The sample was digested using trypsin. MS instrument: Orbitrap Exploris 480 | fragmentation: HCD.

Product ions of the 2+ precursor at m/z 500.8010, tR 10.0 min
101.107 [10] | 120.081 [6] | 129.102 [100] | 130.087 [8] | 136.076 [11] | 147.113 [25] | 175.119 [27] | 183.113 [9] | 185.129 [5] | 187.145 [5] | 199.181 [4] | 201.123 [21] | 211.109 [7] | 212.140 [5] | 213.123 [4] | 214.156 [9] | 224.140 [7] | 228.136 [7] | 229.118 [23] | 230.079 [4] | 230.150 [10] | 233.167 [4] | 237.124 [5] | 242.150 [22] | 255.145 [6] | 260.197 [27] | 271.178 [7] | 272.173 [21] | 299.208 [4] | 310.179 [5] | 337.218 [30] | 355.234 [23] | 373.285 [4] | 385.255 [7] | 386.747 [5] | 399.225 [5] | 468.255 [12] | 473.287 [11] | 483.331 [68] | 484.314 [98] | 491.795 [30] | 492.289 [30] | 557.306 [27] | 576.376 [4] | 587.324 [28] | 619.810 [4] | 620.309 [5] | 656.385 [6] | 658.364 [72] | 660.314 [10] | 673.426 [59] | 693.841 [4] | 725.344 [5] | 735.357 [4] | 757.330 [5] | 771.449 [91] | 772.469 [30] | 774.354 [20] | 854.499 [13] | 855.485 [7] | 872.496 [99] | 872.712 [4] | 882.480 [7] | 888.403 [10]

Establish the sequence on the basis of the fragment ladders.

The precursor ion (m/z 500.8010, charge 2+) has a neutral mass of 999.587 Da.

y ladder, starting at 19.018 for water plus a proton, read from the C-terminus:
y1 175.119: +156.101 = R
y? 473.287: +298.168 = a gap, left open
y? 587.324: +114.037 = N
y? 658.364: +71.040 = A
y? 771.449: +113.085 = L/I
y? 872.496: +101.047 = T
Taking the last y ion from MH+ leaves 128.10 = K

Result: KTLAN[298.168 Da]R, incomplete where a mass is shown. L = Leu or Ile.

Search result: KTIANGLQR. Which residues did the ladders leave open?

GLQ accounts for the 298.168 gap (calc. 298.164).
The peptide's calculated mass is 999.583 Da.

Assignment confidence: 99%
Marked peaks:
- 101.107: a1
- 175.119: y1
- 212.140: b2-H2O
- 213.123: b2-NH3
- 230.150: b2
- 473.287: y4
- 491.795: parent-H2O 2+
- 492.289: parent-NH3 2+
- 587.324: y5
- 658.364: y6
- 771.449: y7
- 872.496: y8